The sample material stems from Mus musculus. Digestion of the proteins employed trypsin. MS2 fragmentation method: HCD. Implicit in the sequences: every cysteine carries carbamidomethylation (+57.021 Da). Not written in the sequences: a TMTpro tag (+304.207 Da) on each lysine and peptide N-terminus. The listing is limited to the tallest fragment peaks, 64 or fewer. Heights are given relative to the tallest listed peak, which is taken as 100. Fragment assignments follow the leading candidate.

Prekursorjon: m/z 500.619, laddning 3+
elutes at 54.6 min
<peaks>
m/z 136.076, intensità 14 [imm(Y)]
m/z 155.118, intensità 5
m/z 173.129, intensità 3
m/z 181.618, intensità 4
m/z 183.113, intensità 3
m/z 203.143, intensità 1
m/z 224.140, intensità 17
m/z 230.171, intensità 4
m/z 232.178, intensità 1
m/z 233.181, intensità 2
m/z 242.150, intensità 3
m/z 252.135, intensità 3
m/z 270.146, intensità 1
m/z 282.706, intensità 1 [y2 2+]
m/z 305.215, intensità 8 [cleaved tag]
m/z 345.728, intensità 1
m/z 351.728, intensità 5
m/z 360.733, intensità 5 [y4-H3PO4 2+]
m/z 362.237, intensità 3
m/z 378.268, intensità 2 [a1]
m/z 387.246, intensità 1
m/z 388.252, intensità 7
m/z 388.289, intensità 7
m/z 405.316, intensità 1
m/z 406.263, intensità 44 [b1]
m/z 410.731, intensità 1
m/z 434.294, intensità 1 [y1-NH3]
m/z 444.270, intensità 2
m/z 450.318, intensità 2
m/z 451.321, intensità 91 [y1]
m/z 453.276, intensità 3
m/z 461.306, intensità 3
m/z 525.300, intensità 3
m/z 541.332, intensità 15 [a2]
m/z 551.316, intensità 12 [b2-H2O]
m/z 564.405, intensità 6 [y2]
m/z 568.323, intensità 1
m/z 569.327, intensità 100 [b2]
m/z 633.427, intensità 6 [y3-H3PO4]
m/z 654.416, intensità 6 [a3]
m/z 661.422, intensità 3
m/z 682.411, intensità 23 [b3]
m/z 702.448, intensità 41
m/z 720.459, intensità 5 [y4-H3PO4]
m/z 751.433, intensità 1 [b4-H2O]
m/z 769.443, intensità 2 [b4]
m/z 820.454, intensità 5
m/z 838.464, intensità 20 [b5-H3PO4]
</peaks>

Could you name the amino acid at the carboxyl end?
Lysine (K).

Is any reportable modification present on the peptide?
Yes. What should be reported: phosphorylation on S5.

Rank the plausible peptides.
- TYLSS[+79.9663]LK (95%)

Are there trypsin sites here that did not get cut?
It has none.